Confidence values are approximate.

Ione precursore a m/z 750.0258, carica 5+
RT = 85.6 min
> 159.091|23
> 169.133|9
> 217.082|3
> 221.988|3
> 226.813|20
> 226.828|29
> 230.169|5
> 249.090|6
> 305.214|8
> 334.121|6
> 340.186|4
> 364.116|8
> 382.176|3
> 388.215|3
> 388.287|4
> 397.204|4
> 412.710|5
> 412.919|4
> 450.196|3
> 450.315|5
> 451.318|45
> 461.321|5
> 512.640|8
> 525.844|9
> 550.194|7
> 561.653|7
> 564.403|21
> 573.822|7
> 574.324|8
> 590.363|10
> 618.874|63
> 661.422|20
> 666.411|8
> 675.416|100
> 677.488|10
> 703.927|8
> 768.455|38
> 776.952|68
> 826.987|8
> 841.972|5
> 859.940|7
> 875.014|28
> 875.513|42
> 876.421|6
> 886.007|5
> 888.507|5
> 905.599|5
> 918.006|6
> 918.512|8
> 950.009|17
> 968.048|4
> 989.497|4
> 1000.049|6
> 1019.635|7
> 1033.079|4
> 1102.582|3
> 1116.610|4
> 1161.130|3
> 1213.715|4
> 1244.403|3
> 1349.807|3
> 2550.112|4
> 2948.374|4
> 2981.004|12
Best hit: (tmtpro)-LK(tmtpro)AEEGIWM(ox)TDVPVPELGHNDLLIK(tmtpro)
Estimated confidence: 99%
Runners-up: none in contention
Modifications: a TMTpro tag on the N-terminus, a TMTpro tag on K2, oxidation on M9 and a TMTpro tag on K25
Chemical formula: C152[13C]21H280N34[15N]6O48S
Monoisotopic mass: 3745.0946 Da
Bonds covered: 16 of 24
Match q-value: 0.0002
Order not fixed by the main ion series: L1-A3, T10-D11, P13-V14, P15-L17, G18-H19, D21-L22
Assignments: 159.091 = immonium W, 217.082 = internal TD, 249.090 = internal M(ox)T, 305.214 = tag ion, 334.121 = internal WM(ox), 340.186 = internal PEL, 364.116 = internal M(ox)TD, 397.204 = internal PELG, 451.318 = y1+, 461.321 = b3++, 525.844 = b4++, 550.194 = internal WM(ox)TD, 564.403 = y2+, 590.363 = b5++, 618.874 = b6++, 666.411 = b7-H2O++, 675.416 = b7++, 677.488 = y3+, 768.455 = b8++, 776.952 = y11++, 841.972 = b9++, 875.014 = y13++, 875.513 = y13++ iso1, 905.599 = y5+, 950.009 = b11++, 1019.635 = y6+, 1213.715 = y8+

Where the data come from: Protein cleavage by trypsin. Data were collected on Orbitrap Fusion Lumos.